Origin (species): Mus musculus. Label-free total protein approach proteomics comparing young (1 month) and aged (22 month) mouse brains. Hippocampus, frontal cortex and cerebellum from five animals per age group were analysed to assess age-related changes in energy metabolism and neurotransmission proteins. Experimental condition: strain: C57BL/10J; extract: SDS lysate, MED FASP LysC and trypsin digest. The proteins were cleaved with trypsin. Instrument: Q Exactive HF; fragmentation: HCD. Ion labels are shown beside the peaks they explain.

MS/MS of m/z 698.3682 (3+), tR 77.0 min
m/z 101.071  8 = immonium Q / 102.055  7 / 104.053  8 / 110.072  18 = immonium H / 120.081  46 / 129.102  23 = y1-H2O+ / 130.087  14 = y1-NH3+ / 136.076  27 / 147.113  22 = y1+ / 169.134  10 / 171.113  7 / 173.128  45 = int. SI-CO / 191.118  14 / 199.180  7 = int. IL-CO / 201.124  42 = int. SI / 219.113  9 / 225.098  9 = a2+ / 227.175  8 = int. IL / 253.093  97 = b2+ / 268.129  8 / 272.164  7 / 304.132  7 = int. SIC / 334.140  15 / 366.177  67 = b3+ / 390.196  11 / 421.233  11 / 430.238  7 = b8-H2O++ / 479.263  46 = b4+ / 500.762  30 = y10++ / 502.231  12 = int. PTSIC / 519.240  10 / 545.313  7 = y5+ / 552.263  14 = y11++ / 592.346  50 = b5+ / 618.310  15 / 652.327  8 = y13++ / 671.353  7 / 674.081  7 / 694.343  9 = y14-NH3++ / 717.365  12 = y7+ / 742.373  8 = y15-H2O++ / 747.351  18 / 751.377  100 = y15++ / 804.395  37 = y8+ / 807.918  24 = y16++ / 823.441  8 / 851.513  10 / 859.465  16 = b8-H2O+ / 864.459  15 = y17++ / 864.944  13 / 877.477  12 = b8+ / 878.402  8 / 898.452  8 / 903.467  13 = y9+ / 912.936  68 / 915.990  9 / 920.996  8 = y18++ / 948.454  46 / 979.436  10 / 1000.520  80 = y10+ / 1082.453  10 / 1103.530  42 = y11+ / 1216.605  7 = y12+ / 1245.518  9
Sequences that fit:
* DHILLPTSICPVSGDRQGGK, 0.99
Mods: none; Elemental formula: C89H149N27O29S; Calculated monoisotopic mass: 2092.0735 Da; Precursor mass error: +4.4 ppm; Bonds covered: 13 of 19; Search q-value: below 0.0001; Species: Mus musculus; Observed mass: 2092.083 Da; Residues the ladder does not order: D1-H2, P6-T7, G14-D15, R16-G19